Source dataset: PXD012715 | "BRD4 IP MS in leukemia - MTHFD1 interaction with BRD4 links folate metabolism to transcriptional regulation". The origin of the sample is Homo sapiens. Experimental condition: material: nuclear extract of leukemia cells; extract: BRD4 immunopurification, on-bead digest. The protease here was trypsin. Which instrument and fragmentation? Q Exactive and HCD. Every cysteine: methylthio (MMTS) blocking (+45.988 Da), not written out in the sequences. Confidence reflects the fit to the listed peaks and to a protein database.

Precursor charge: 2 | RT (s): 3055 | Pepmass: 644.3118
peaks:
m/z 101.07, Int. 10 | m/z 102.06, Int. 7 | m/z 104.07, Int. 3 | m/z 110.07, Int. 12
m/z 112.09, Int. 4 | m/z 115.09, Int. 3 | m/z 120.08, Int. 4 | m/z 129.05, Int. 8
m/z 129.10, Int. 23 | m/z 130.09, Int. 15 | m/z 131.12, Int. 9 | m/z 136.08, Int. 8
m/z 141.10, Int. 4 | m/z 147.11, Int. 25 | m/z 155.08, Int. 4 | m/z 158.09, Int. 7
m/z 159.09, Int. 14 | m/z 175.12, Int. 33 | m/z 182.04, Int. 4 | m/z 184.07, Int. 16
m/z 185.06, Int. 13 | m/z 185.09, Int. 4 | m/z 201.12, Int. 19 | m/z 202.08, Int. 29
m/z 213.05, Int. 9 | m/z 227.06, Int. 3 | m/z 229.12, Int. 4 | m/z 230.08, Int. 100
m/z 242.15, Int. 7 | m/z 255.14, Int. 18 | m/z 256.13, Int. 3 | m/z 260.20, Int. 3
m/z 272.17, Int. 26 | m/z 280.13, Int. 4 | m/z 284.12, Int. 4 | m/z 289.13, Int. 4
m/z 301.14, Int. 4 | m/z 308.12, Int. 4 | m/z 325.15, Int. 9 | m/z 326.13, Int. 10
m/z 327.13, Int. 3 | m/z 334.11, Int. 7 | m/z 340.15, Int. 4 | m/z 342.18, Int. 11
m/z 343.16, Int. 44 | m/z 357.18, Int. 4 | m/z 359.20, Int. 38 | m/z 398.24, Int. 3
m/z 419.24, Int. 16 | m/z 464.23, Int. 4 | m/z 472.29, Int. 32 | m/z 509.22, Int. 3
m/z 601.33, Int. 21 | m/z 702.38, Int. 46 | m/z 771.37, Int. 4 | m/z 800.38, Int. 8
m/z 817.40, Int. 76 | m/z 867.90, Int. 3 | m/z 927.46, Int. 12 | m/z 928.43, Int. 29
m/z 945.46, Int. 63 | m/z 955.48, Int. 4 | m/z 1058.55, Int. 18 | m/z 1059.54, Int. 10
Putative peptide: NDLQDTEISPR (near certain, 99%)
Calculated monoisotopic mass: 1286.6103 Da | Mass error: -0.9 ppm | Share of listed intensity explained: 74% | Backbone bonds with an ion: 9 of 10 | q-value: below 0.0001 | Taxon: Homo sapiens | Precursor neutral mass: 1286.609 Da | Order taken from the database: N1-D2
Annotated peaks: 101.07 Imm-Q, 102.06 Imm-E, 112.09 Imm-R-NH3, 158.09 y1-NH3, 175.12 y1, 185.09 internal SP, 201.12 internal IS, 202.08 a2, 213.05 b2-NH3, 229.12 internal DL, 230.08 b2, 242.15 internal LQ, 255.14 y2-NH3, 272.17 y2, 325.15 b3-H2O, 326.13 b3-NH3, 342.18 y3-NH3, 343.16 b3, 357.18 internal DLQ, 359.20 y3, 464.23 y8-H2O 2+, 472.29 y4, 601.33 y5, 702.38 y6, 800.38 y7-NH3, 817.40 y7, 927.46 y8-H2O, 928.43 y8-NH3, 945.46 y8, 1058.55 y9